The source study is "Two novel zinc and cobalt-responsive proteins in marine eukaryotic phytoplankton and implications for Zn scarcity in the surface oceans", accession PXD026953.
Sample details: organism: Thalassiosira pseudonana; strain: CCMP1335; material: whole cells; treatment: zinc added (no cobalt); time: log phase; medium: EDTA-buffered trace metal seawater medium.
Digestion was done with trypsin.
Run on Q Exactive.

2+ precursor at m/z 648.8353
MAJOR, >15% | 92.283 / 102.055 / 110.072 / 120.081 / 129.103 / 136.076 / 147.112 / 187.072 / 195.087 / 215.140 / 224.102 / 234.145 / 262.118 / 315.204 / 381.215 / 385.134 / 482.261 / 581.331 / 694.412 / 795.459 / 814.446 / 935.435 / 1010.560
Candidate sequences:
1. EGTDVTIVTFSK | very strong
Modified residues: none
Chemical formula: C57H93N13O21
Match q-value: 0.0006
Source protein: Pyruvate dehydrogenase E1 component subunit beta (PDHB1, B8LC08)
Position in protein: 206-217
Precursor neutral mass: 1295.656 Da
Fragment assignments: 102.055 a1+ | 120.081 Imm-F | 129.103 y1-H2O+ | 147.112 y1+ | 187.072 b2+ | 215.140 int TI | 234.145 y2+ | 381.215 y3+ | 385.134 b4-H2O+ | 482.261 y4+ | 581.331 y5+ | 694.412 y6+ | 795.459 y7+